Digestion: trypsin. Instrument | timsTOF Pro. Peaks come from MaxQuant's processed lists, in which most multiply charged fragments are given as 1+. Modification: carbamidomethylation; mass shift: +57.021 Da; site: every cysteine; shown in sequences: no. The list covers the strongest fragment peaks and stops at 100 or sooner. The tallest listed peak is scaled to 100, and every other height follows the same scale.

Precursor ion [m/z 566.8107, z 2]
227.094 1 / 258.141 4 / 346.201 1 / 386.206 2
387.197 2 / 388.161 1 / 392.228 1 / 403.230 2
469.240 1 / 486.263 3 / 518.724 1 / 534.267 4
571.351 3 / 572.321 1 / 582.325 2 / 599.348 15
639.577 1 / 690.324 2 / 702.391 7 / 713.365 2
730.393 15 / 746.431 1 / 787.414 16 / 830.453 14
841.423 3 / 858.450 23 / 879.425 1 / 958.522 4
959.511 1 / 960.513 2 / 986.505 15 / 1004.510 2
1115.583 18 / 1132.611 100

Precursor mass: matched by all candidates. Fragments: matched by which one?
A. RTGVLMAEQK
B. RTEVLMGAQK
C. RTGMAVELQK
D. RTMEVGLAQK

B, sequence RTEVLMGAQK. Ion matches (b and y): 2 for A, 10 for B, 2 for C and 3 for D.

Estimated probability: 99%
Interpreted peaks: 1132.611 = prec, 858.450 = b8, 787.414 = b7, 599.348 = b5, 986.505 = b9, 730.393 = b6, 830.453 = a8, 702.391 = a6, 258.141 = y2-NH3, 534.267 = y5, 571.351 = a5, 841.423 = b8-NH3, 486.263 = b4, 403.230 = y4, 713.365 = b6-NH3, 387.197 = b3, 386.206 = y4-NH3, 582.325 = b5-NH3, 388.161 = int(MGAQ), 746.431 = y7, 469.240 = b4-NH3